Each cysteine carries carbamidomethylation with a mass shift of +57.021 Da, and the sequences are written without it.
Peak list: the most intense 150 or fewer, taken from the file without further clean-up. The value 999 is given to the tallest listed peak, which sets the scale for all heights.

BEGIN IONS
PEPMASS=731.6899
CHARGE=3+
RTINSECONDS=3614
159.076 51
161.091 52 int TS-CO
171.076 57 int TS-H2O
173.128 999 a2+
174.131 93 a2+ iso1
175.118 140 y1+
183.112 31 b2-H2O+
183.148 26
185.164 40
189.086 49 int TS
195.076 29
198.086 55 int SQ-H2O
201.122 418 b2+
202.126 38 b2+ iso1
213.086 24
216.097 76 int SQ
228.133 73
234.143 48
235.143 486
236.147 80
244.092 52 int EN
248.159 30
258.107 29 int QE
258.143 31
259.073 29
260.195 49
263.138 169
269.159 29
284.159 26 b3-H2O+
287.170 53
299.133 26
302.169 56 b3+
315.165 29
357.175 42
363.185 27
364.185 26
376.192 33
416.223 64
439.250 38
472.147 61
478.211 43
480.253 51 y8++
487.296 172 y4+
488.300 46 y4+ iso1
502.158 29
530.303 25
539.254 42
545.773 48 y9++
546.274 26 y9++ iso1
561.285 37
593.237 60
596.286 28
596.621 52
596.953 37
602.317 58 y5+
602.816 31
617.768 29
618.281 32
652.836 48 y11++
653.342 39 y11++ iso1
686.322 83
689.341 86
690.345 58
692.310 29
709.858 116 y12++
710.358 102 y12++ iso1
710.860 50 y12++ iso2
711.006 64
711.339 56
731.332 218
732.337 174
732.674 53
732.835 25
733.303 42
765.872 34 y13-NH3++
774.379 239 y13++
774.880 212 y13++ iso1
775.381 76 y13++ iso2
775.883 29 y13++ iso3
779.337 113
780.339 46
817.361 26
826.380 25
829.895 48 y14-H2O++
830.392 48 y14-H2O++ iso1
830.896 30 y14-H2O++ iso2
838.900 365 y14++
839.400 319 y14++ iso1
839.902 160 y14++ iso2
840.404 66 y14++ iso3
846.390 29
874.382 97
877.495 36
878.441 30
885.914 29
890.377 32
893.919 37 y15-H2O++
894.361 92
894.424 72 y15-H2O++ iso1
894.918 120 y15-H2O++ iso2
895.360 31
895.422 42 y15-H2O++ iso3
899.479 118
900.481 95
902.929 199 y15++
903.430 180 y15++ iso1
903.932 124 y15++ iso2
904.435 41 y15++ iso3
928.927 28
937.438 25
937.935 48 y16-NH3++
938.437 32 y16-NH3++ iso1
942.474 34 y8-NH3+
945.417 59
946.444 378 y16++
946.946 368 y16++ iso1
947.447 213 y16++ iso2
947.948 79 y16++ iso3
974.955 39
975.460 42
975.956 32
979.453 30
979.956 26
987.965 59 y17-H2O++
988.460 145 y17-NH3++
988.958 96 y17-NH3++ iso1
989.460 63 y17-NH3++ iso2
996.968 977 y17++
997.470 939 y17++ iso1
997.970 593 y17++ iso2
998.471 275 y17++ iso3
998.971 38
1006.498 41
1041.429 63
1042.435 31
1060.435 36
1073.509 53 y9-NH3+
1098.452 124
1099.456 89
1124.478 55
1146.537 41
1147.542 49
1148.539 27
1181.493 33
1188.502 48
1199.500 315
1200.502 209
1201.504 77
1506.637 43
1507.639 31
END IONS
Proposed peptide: TVTSQEENTLMSNRDALQR
Confidence in the match: confident, 99%
PTMs: none
Calculated monoisotopic mass: 2192.0492 Da
Precursor mass error: -0.6 ppm
Intensity explained: 64%
Bonds covered: 12 of 18
Protein: Envoplakin-like (LOC115575925, A0A671U1Y1)
Protein positions: 1555-1573
Species: Sparus aurata
Measured neutral mass: 2192.048 Da
Stretches of unproven order: T1-V2, T9-L10, S12-R14, A16-Q18
Likely co-fragmented peptide: YVTGFDSVDDESK (2+, m/z 731.32): y2+ = 234.143, b2+ = 263.138, y3+ = 363.185, b3+ = 364.185, y4+ = 478.211, y5+ = 593.237, y6+ = 692.310, y7+ = 779.337, y8+ = 894.361, y9+ = 1041.429, y10+ = 1098.452, b10+ = 1099.456, y11+ = 1199.500

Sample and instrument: The sample material stems from Sparus aurata. Sample conditions: material: skin mucus; treatment: hypoxia. The peptides come from proteins digested with trypsin. Tandem mass spectra were obtained on Q Exactive.